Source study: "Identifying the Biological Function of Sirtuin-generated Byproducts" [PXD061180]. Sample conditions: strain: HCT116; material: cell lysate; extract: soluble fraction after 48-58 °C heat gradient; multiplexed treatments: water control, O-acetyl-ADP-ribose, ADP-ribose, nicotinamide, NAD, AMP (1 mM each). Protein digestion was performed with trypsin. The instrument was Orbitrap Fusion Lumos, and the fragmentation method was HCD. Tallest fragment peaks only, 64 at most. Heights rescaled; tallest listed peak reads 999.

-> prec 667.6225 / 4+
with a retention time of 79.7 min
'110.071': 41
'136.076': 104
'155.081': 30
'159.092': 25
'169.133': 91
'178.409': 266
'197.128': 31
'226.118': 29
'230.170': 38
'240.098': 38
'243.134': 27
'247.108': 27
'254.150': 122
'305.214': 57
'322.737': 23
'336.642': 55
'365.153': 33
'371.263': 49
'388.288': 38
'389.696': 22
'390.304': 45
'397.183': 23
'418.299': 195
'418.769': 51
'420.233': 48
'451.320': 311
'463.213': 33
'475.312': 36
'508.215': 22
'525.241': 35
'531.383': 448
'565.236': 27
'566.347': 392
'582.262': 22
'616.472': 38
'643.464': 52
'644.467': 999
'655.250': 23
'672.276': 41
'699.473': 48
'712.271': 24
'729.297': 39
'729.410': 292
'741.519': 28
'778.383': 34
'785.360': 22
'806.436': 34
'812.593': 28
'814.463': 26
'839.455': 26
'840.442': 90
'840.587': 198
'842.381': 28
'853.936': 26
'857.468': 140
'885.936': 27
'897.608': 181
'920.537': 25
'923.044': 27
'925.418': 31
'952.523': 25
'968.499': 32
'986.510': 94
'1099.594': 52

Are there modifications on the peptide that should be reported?
Yes. The peptide carries the following: a TMTpro tag on the N-terminus, oxidation on M13 and a TMTpro tag on K19.

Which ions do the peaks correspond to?
b3: 644.467
b2: 531.383
y2: 566.347
y1: 451.320
y3: 729.410
b5: 840.587
b1: 418.299
b6: 897.608
y4: 857.468
int(PVG): 254.150
immonium Y: 136.076
y5: 986.510
int(PV-CO): 169.133
y4-NH3: 840.442
cleaved tag: 305.214
y6: 1099.594
y4-H2O++: 420.233
a1: 390.304
a3: 616.472
int(PAGGNQ): 525.241
y5-H2O: 968.499
int(PV): 197.128
int(GP): 155.081
int(GPA): 226.118
a5: 812.593
b4: 741.519
y13++: 885.936
int(LE): 243.134
y4-H2O: 839.455
y13-CH4SO++: 853.936
int(PAGGN): 397.183

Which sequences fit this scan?
[TMTpro]-LILPVGPAGGNQM[Oxidation]LEQYDK[TMTpro] [99%]